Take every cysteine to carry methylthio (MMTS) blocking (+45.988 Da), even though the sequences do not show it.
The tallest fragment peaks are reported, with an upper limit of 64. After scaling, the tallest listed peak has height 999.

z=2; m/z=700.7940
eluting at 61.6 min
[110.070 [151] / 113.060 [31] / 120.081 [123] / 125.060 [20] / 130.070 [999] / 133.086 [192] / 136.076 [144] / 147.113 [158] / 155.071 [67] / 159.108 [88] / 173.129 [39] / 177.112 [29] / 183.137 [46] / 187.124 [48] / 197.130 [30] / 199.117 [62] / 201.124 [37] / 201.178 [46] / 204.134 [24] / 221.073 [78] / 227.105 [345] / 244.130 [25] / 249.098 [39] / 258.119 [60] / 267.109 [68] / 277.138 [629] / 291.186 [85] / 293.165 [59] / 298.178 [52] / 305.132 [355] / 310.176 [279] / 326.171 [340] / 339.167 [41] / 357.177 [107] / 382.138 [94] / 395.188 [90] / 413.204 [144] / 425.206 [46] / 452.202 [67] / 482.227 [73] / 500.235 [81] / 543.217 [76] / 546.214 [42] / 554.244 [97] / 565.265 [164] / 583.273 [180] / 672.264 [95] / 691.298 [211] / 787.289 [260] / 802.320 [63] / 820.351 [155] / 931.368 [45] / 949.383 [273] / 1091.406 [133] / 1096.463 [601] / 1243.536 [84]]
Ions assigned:
147.113 y1
310.176 y2
425.206 y3
554.244 y4
691.298 y5
820.351 y6
949.383 y7
1096.463 y8
1243.536 y9
305.132 b2
452.202 b3
1091.406 b8
546.214 b8^2
931.368 y7-H2O
130.070 a1
277.138 a2
249.098 int EH-H2O
267.109 int EH
382.138 int HED
543.217 int FEEH
110.070 immonium H
120.081 immonium F
136.076 immonium Y
Candidates:
1. (+26.02)-MFFEEHEDYK (confidence 0.75)
Precursor neutral mass: 1399.573 Da

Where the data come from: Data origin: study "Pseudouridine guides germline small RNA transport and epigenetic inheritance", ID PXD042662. Sample: Arabidopsis thaliana. The study asks whether pseudouridine marks inherited germline small RNAs in Arabidopsis and mouse. This proteomics part immunoprecipitates GFP-tagged NHP2, a cofactor of the pseudouridine synthase DKC1, from Arabidopsis plants and compares it with control immunoprecipitations from wild-type Col-0 plants to find interacting proteins such as Argonautes. Recorded for this sample: extract: anti-GFP immunoprecipitation. Proteins were digested with trypsin. Note that the instrument was Orbitrap Exploris 480.